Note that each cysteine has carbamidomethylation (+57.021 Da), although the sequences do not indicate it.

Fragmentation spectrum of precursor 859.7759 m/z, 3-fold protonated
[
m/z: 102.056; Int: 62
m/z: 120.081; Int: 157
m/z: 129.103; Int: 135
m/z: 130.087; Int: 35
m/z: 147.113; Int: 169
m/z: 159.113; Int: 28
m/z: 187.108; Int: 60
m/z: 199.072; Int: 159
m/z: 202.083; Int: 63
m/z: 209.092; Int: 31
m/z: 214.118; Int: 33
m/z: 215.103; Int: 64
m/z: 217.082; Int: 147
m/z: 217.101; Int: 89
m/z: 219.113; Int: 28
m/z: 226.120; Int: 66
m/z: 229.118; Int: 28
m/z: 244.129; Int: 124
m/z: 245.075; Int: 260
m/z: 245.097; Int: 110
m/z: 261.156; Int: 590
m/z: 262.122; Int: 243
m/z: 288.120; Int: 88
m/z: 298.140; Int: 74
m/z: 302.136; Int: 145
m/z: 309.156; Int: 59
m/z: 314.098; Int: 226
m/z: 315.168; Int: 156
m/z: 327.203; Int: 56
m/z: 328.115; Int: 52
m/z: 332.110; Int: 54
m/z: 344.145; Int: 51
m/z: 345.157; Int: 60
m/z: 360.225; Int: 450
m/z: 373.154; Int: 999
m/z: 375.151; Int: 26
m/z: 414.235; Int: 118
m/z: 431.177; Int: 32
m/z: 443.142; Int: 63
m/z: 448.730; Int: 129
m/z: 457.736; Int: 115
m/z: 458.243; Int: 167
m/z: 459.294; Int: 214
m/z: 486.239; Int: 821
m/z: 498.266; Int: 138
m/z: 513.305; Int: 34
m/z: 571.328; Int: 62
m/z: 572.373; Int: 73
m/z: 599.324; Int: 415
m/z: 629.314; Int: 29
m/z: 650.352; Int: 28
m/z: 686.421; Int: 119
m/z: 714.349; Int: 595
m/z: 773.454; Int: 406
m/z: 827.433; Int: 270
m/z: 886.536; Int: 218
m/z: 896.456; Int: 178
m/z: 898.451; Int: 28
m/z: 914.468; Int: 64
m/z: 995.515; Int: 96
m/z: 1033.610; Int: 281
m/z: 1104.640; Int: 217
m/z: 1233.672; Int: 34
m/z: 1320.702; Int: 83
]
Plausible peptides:
1) [+26.0157]-M[+15.9949]AQLLDLSVDESEAFLSNLVVNK (prob. 90%)
Calculated monoisotopic mass: 2576.3044 Da
Share of listed intensity explained: 89%
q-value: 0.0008
From protein: 26S proteasome non-ATPase regulatory subunit 12 (PSMD12, O00232)
Protein positions: 378-400
Observed mass: 2576.306 Da
Order not fixed by the main ion series: M1-A2, V9-E13
Peak labels:
102.056: imm(E)
120.081: imm(F)
129.103: y1-H2O
130.087: y1-NH3
147.113: y1
159.113: internal SV-CO
187.108: internal SV
199.072: internal ES-H2O
202.083: internal SN
214.118: internal VN
215.103: internal VD
217.082: internal ES
217.101: a2
219.113: internal AF
229.118: internal LD
244.129: y2-NH3
245.075: internal DE
245.097: b2
261.156: y2
288.120: internal SEA
302.136: internal SVD
309.156: b3-CH4SO
314.098: internal DES-H2O
315.168: internal LSN
327.203: internal NLV
332.110: internal DES
344.145: internal VDE
345.157: a3
360.225: y3
373.154: b3
414.235: internal SNLV
431.177: internal SVDE
458.243: a4
459.294: y4
486.239: b4
571.328: a5
572.373: y5
599.324: b5
650.352: b6-CH4SO
686.421: y6
714.349: b6
773.454: y7
827.433: b7
886.536: y8
896.456: b8-H2O
914.468: b8
995.515: b9-H2O
1033.610: y9
1104.640: y10

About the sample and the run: Derived from Homo sapiens. Sample conditions: strain: HCT116; material: cells; genotype: PSMD6-EGFP-3xFLAG knock-in (homozygous); treatment: formaldehyde cross-linking 0.2%; extract: anti-FLAG pull-down, FLAG peptide elution. The protease here was trypsin. These are HCD spectra acquired on Q Exactive.